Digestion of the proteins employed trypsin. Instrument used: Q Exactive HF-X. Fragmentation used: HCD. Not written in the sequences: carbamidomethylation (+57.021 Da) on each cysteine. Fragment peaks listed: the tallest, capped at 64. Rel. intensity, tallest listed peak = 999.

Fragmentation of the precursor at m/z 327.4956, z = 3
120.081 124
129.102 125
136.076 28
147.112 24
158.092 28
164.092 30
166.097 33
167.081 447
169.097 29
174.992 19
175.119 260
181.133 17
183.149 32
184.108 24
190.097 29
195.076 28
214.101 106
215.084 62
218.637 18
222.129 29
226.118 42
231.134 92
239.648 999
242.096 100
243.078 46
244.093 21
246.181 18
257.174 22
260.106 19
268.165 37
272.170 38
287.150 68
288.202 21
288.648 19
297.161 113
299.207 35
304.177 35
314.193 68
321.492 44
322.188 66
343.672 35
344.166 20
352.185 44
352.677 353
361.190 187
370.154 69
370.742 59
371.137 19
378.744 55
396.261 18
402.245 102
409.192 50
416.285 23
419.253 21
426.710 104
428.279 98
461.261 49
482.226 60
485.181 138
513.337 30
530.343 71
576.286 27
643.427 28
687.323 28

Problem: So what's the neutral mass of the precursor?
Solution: Mass (neutral) 979.465 Da, computed as (m/z − 1.00728) × 3.

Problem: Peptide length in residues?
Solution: Number of residues: 7.

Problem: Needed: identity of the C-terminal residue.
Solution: It is arginine (R).

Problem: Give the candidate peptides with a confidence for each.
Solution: QMQDFRR [99%]

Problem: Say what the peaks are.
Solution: 175.12 is y1, 239.65 is y3^2, 297.16 is y4^2, 361.19 is y5^2, 426.71 is y6^2, 260.11 is b2, 158.09 is y1-17, 314.19 is y2-17, 461.26 is y3-17, 231.13 is y3-17^2, 576.29 is y4-17, 288.65 is y4-17^2, 352.19 is y5-18^2, 352.68 is y5-17^2, 242.10 is b2-18, 243.08 is b2-17, 370.15 is b3-18, 371.14 is b3-17, 485.18 is b4-18, 321.49 is p-18^3, 244.09 is int(QD), 304.18 is int(FR), 120.08 is imm(F)

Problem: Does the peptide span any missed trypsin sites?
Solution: 1; cleavage was missed after R6.

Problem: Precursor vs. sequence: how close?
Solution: Using the theoretical m/z of 327.4959, one obtains an error of -0.8 ppm.

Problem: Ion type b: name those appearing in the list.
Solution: b2.

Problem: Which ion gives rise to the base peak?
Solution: The ion observed at m/z 239.648 is y3^2. It represents the last 3 residues (FRR), charge 2+.